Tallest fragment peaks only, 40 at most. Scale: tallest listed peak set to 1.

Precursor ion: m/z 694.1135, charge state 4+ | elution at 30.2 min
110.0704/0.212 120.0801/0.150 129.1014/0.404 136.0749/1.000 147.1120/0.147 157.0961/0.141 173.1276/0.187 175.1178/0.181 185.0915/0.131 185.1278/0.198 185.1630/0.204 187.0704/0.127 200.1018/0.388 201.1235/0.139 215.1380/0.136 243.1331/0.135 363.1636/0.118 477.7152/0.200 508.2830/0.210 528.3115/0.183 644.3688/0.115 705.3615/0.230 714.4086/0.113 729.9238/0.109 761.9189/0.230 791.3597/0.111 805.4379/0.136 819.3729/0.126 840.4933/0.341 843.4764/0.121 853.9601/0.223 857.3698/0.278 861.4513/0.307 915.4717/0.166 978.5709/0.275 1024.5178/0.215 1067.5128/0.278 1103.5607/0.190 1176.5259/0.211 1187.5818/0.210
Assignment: YGEGAHIEPLPSPAM[Oxidation]TKPNLLVTHGK
Probability: 90%
Alternatives: none
PTMs: oxidation on M15
Theoretical neutral mass: 2772.4269 Da
Precursor error: -0.7 ppm
Matched intensity: 43%
Bonds covered: 7 of 25
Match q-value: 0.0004
Neutral mass: 2772.425 Da
Stretches of unproven order: Y1-E8, P13-K17, P18-G25
Explained peaks: imm(H) at 110.0704, y(1)-H2O at 129.1014, imm(Y) at 136.0749, y(1) at 147.1120, b(9)++ at 477.7152, y(14)+++ at 508.2830, y(14)-CH4SO++ at 729.9238, y(14)++ at 761.9189, y(15)++ at 805.4379, y(16)++ at 853.9601, b(8) at 857.3698, y(9) at 978.5709, b(10) at 1067.5128

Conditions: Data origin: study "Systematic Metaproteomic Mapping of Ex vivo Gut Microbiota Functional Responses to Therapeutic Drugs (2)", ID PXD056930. Conditions of this sample: organism: human gut metagenome; material: feces (ex vivo cultured gut microbiota). Cleaved with trypsin. The spectra come from Orbitrap Exploris 480, and fragmentation was by HCD.